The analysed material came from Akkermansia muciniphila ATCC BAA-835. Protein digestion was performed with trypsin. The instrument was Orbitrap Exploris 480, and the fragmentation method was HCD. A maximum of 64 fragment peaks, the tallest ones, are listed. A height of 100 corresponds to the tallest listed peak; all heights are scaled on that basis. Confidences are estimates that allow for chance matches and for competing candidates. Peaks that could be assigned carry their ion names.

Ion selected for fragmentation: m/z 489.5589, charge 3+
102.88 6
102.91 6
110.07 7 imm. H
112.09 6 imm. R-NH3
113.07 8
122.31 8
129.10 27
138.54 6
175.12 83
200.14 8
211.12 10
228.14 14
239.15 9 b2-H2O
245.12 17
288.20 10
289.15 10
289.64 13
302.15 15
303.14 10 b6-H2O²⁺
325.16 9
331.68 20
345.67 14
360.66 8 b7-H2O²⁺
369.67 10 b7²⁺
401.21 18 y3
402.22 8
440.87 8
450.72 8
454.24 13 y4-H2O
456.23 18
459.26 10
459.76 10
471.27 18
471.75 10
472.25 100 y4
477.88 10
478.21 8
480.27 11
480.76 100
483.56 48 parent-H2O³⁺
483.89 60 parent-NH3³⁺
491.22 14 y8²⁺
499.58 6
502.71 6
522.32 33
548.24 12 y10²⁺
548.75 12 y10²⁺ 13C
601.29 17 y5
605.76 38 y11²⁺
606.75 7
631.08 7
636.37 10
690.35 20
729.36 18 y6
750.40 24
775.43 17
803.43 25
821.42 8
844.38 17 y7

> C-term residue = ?
Glutamate (E).

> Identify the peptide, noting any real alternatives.
#1 QKDGGHDQEAPRE (0.99)